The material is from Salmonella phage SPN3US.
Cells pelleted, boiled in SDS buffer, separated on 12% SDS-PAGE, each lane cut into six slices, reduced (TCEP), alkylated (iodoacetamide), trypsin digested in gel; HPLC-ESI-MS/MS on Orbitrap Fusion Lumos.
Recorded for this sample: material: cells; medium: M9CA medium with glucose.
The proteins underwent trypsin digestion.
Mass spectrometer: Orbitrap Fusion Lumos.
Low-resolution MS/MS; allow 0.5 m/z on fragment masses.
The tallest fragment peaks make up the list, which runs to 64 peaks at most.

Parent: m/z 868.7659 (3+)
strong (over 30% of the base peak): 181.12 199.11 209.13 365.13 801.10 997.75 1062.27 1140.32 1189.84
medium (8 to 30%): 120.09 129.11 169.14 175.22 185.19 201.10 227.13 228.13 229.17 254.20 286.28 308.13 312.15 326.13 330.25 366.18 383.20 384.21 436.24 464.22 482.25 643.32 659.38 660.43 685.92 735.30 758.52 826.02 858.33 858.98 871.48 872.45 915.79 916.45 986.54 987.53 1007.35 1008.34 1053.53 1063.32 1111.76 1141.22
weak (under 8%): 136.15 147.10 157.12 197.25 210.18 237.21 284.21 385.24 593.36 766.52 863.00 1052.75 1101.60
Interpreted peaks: 175.22: y1, 659.38: y6, 330.25: y6^2+, 758.52: y7, 871.48: y8, 986.54: y9, 1101.60: y10, 685.92: y12^2+, 801.10: y14^2+, 916.45: y16^2+, 997.75: y17^2+, 1062.27: y18^2+, 1111.76: y19^2+, 1140.32: y20^2+, 1189.84: y21^2+, 826.02: y22^3+, 227.13: b2, 326.13: b3, 383.20: b4, 482.25: b5, 1052.75: b19^2+, 157.12: y1-18, 209.13: b2-18, 308.13: b3-18, 365.13: b4-18, 464.22: b5-18, 593.36: b6-18, 199.11: a2, 858.33: y15^2+ or b15-18^2+, 863.00: prec-18^3+, 136.15: immonium Y, 366.18: b4-18 13C, 660.43: y6 13C, 872.45: y8 13C, 987.53: y9 13C
Peptide: (ac)-SPVGVEYDDTERLDDLVSAVNIR
Match probability: 60%
Precursor neutral mass: 2603.276 Da